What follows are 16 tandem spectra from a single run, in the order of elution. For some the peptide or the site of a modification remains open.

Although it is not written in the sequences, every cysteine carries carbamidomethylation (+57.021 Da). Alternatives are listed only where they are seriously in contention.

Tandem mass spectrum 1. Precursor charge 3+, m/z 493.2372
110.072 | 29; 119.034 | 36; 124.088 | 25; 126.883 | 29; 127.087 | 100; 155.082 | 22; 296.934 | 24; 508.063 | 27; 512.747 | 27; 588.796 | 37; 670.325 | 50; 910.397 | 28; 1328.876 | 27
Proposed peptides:
1. GPM(ox)VGNHVSHANNK: 0.60
Assignments: 670.33 y6; 588.80 y11 2+; 155.08 b2; 127.09 a2; 110.07 Imm-H

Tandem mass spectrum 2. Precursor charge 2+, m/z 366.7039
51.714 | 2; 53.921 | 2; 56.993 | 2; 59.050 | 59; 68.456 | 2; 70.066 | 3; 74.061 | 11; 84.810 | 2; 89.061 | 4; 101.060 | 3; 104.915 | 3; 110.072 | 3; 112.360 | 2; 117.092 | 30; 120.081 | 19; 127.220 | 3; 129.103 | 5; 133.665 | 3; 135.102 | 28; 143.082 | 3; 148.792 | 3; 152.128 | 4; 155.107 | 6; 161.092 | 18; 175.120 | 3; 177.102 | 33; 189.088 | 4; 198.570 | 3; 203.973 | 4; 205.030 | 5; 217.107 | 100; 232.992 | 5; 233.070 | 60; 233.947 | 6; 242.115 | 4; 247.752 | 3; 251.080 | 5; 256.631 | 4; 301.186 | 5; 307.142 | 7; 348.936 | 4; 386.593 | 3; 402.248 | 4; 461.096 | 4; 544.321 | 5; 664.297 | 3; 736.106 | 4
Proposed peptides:
1. TSAALNR: 0.65
Assignments: 175.12 y1; 402.25 y3; 544.32 y5; 189.09 b2; 242.12 b3-H2O; 74.06 a1; 161.09 a2

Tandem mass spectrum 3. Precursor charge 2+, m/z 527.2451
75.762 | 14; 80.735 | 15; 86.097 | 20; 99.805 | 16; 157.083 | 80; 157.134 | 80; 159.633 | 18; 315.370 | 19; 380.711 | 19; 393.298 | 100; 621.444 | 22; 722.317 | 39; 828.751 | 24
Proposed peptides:
1. ALM(ox)GTNM(ox)QR: 0.60
Assignments: 722.32 y6; 157.13 a2; 86.10 Imm-L/I

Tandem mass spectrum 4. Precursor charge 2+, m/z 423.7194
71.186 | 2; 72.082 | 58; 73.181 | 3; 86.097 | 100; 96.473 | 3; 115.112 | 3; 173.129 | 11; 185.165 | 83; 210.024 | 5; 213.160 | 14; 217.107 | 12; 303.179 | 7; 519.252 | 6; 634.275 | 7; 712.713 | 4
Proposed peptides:
1. VLDSEQR: 0.90
Modified residues: none
Assignments: 303.18 y2; 519.25 y4; 634.28 y5; 213.16 b2; 185.17 a2; 72.08 Imm-V; 86.10 Imm-L/I

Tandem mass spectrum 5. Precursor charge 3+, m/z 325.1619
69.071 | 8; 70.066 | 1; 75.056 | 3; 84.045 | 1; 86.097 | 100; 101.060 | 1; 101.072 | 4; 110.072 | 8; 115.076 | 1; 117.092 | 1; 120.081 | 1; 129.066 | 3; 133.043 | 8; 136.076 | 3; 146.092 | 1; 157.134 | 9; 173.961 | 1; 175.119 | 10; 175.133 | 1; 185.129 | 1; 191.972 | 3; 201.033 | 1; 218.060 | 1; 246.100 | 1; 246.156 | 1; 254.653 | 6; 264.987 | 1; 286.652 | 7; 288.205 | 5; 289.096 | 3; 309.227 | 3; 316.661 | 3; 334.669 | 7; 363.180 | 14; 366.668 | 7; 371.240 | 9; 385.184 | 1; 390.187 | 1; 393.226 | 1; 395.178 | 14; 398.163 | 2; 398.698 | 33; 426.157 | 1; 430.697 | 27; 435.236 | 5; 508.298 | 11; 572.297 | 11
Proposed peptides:
1. IAGCHM(ox)IR: 0.99
Modified residues: oxidation on M6
Assignments: 175.12 y1; 288.21 y2; 435.24 y3; 572.30 y4; 286.65 y4 2+; 366.67 y5 2+; 395.18 y6 2+; 430.70 y7 2+; 185.13 b2; 371.24 y3-CH4SO; 508.30 y4-CH4SO; 254.65 y4-CH4SO 2+; 334.67 y5-CH4SO 2+; 363.18 y6-CH4SO 2+; 398.70 y7-CH4SO 2+; 157.13 a2; 101.07 AG-CO internal; 129.07 AG internal; 218.06 GC internal; 289.10 AGC internal; 426.16 AGCH internal; 86.10 Imm-L/I; 110.07 Imm-H; 133.04 Imm-C(cam)

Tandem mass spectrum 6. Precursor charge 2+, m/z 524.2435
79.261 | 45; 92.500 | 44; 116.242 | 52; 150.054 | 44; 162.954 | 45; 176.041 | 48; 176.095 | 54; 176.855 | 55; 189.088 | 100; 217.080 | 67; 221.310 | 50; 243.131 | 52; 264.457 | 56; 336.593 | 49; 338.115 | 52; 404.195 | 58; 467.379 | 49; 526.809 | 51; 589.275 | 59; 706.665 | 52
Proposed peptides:
1. SELENAPCK: 0.90
Modified residues: only the fixed ones
Assignments: 404.20 y3; 589.28 y5; 217.08 b2; 189.09 a2

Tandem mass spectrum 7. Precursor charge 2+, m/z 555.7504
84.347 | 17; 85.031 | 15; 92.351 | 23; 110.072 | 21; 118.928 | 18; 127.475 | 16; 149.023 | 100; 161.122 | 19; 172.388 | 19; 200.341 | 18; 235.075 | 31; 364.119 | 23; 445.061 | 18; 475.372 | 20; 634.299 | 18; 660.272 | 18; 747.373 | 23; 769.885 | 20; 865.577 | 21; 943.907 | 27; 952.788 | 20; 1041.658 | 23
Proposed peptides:
1. M(ox)SELNM(ox)TPR: 0.90
Modified residues: oxidation on M1 and oxidation on M6
Assignments: 634.30 y5; 747.37 y6; 235.08 b2; 364.12 b3

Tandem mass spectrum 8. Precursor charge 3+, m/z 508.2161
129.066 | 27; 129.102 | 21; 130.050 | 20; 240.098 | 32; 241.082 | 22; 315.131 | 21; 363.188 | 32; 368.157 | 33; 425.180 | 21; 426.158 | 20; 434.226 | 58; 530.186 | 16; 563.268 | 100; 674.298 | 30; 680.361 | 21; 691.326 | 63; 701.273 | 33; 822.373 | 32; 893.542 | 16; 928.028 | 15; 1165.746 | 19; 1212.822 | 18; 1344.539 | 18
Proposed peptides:
1. EQQGEEMQEASEK: 0.90
Modified residues: none
Assignments: 363.19 y3; 434.23 y4; 563.27 y5; 691.33 y6; 822.37 y7; 701.27 b6; 129.10 y1-H2O; 674.30 y6-NH3; 240.10 b2-H2O; 241.08 b2-NH3; 368.16 b3-H2O; 425.18 b4-H2O; 426.16 b4-NH3; 315.13 QGE internal

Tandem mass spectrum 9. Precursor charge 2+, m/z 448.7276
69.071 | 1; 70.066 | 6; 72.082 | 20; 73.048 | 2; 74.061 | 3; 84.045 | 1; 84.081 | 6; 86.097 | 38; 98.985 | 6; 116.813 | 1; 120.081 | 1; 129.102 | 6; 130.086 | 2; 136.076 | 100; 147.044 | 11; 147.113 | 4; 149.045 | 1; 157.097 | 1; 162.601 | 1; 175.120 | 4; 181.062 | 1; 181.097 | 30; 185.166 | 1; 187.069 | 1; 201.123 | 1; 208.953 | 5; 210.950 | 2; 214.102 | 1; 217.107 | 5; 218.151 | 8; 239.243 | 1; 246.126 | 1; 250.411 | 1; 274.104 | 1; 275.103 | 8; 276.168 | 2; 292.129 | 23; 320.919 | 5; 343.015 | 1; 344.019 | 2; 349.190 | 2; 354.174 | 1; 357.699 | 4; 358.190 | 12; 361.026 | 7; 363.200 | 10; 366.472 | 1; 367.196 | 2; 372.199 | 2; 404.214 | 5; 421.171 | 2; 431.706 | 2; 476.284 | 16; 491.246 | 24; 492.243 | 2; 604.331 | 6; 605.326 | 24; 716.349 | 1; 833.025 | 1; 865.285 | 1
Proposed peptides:
1. YQELSTR: 0.99
Modified residues: none
Assignments: 175.12 y1; 276.17 y2; 363.20 y3; 476.28 y4; 605.33 y5; 367.20 y6 2+; 292.13 b2; 421.17 b3; 358.19 y6-H2O 2+; 275.10 b2-NH3; 201.12 LS internal; 74.06 Imm-T; 84.05 Imm-E-H2O; 86.10 Imm-L/I; 136.08 Imm-Y

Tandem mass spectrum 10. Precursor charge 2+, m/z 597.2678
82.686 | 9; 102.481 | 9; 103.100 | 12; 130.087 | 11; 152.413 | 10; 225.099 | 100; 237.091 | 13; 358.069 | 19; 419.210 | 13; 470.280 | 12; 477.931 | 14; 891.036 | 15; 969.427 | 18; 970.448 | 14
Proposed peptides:
1. HSTDCLDFAK: 0.60
Assignments: 969.43 y8; 225.10 b2; 130.09 y1-NH3

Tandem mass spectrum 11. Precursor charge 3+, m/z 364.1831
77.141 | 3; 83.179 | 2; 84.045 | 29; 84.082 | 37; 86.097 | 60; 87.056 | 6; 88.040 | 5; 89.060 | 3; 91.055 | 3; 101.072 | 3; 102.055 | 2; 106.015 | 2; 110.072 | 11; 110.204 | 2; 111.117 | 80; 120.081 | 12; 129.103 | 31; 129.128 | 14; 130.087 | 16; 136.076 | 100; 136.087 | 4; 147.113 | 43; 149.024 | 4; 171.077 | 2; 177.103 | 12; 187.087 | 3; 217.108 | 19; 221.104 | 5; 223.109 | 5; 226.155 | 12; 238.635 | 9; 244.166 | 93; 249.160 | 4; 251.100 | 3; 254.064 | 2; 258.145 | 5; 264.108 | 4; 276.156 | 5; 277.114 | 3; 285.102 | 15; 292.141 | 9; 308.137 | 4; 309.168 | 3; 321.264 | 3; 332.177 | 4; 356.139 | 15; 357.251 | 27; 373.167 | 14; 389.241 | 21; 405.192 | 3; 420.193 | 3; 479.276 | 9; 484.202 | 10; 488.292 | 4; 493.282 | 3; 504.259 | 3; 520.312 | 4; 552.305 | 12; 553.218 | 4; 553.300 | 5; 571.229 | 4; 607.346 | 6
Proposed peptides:
1. M(ox)HAQSYLPK: 0.99
Modified residues: oxidation on M1
Assignments: 147.11 y1; 244.17 y2; 357.25 y3; 520.31 y4; 607.35 y5; 285.10 b2; 356.14 b3; 484.20 b4; 571.23 b5; 129.10 y1-H2O; 130.09 y1-NH3; 226.16 y2-H2O; 221.10 b2-CH4SO; 292.14 b3-CH4SO; 553.22 b5-H2O; 277.11 b5-H2O 2+; 84.05 Imm-Q-NH3; 84.08 Imm-K-NH3; 86.10 Imm-L/I; 101.07 Imm-Q; 110.07 Imm-H; 136.08 Imm-Y

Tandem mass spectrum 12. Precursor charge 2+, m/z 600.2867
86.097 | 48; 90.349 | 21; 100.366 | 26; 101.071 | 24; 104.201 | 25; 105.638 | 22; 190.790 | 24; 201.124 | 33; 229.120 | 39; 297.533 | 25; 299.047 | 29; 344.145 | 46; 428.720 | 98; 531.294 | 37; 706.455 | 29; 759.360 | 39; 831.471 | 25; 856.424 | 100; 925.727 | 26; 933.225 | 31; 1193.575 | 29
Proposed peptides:
1. LDDPNNENIR: 0.90
Modified residues: none
Assignments: 531.29 y4; 759.36 y6; 856.42 y7; 428.72 y7 2+; 229.12 b2; 344.15 b3; 201.12 a2; 86.10 Imm-L/I

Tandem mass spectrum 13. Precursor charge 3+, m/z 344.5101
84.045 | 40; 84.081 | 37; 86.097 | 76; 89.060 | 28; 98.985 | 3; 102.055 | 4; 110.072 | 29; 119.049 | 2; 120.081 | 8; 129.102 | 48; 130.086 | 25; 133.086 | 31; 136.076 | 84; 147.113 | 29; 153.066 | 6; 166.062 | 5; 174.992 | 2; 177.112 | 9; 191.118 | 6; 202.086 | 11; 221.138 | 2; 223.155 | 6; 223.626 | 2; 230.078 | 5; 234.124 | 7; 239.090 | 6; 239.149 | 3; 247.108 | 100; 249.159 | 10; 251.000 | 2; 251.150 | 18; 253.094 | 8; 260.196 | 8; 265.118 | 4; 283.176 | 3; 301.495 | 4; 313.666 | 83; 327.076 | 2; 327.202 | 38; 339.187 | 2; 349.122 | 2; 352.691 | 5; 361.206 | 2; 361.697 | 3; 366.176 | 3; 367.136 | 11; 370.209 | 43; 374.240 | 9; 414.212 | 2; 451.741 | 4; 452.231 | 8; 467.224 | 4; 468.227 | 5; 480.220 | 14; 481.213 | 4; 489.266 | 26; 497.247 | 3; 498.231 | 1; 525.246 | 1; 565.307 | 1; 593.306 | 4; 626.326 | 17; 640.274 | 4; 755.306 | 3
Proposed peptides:
1. EYLHDNIK: 0.99
Modified residues: none
Assignments: 147.11 y1; 260.20 y2; 374.24 y3; 489.27 y4; 626.33 y5; 313.67 y5 2+; 370.21 y6 2+; 451.74 y7 2+; 301.50 y7 3+; 129.10 y1-H2O; 130.09 y1-NH3; 361.21 y6-H2O 2+; 361.70 y6-NH3 2+; 525.25 b4-H2O; 640.27 b5-H2O; 755.31 b6-NH3; 102.06 a1; 265.12 a2; 223.16 LH-CO internal; 230.08 DN internal; 251.15 LH internal; 253.09 HD internal; 366.18 LHD internal; 367.14 HDN internal; 414.21 YLH internal; 480.22 LHDN internal; 84.05 Imm-E-H2O; 84.08 Imm-K-NH3; 86.10 Imm-L/I; 110.07 Imm-H; 136.08 Imm-Y

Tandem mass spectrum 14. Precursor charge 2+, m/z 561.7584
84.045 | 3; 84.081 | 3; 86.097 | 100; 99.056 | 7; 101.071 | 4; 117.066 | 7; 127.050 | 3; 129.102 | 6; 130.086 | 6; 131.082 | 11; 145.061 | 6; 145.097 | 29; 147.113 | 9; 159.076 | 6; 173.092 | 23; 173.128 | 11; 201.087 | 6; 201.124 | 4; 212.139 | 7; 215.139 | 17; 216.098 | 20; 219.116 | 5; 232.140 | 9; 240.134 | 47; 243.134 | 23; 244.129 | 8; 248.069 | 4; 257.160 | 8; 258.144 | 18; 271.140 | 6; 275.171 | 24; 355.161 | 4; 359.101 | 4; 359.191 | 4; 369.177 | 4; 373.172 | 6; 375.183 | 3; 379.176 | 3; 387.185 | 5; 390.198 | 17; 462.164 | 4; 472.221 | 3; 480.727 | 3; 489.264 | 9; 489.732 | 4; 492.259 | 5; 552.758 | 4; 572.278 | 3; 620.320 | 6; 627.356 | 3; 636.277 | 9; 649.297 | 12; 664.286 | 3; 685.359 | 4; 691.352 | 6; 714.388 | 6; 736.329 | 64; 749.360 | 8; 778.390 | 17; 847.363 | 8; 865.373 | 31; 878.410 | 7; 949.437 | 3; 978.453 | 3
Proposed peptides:
1. GSLESCVDQK: 0.99
Modified residues: only the fixed ones
Assignments: 147.11 y1; 275.17 y2; 390.20 y3; 489.26 y4; 649.30 y5; 736.33 y6; 865.37 y7; 978.45 y8; 489.73 y8 2+; 145.06 b2; 258.14 b3; 387.19 b4; 129.10 y1-H2O; 130.09 y1-NH3; 257.16 y2-H2O; 373.17 y3-NH3; 847.36 y7-H2O; 480.73 y8-H2O 2+; 127.05 b2-H2O; 240.13 b3-H2O; 369.18 b4-H2O; 117.07 a2; 359.19 a4; 552.76 prec-H2O 2+; 173.13 SL-CO internal; 201.12 SL internal; 215.14 LE-CO internal; 243.13 LE internal; 248.07 SC internal; 462.16 SCVD internal; 84.05 Imm-E-H2O; 84.08 Imm-K-NH3; 86.10 Imm-L/I; 101.07 Imm-Q
Likely interfering peptide: TAAELM(ox)QEGR/2 at m/z 561.27, with 173.09 b2; 232.14 y2; 244.13 b3; 636.28 y5; 749.36 y6; 949.44 y8

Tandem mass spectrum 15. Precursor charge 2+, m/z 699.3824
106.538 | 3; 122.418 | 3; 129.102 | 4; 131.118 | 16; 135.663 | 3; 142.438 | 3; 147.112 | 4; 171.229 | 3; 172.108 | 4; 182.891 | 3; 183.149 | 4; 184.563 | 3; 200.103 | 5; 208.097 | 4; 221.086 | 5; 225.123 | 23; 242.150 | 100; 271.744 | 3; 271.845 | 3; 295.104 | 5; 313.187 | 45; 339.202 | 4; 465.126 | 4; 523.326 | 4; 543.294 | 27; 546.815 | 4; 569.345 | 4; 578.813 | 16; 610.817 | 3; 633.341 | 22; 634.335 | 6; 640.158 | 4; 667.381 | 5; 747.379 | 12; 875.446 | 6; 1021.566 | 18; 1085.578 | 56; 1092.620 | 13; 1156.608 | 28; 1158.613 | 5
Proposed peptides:
1. IQAPLQNPM(ox)NKK: 0.99
Modified residues: oxidation on M9
Assignments: 147.11 y1; 633.34 y5; 747.38 y6; 875.45 y7; 1085.58 y9; 543.29 y9 2+; 1156.61 y10; 578.81 y10 2+; 242.15 b2; 313.19 b3; 523.33 b5; 129.10 y1-H2O; 569.35 y5-CH4SO; 1092.62 y10-CH4SO; 546.82 y10-CH4SO 2+; 634.34 y11-NH3 2+; 225.12 b2-NH3; 667.38 prec-CH4SO 2+; 172.11 QA-CO internal; 200.10 QA internal; 339.20 PLQ internal

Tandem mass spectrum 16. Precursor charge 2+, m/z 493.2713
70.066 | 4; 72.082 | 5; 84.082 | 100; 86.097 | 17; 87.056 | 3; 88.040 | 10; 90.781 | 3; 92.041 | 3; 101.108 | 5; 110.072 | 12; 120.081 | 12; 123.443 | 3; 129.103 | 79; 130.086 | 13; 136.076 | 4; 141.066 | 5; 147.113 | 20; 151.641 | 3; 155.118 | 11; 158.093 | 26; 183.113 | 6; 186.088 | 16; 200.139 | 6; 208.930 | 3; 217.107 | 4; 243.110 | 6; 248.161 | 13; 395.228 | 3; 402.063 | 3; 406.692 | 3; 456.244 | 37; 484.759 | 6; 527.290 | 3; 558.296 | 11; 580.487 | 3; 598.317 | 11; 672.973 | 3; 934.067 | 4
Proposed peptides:
1. KAVEYFTK: 0.99
Modified residues: none
Assignments: 147.11 y1; 248.16 y2; 395.23 y3; 558.30 y4; 200.14 b2; 129.10 y1-H2O; 130.09 y1-NH3; 183.11 b2-NH3; 101.11 a1; 484.76 prec-NH3 2+; 72.08 Imm-V; 84.08 Imm-K-NH3; 120.08 Imm-F; 136.08 Imm-Y

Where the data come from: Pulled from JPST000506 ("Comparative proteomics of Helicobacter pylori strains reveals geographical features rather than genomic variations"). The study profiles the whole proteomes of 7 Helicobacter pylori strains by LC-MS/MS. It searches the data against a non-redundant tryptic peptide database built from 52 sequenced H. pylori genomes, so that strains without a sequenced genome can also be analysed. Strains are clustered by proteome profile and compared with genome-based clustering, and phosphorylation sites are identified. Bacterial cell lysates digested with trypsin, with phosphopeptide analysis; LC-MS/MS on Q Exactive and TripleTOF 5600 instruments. The protease here was trypsin.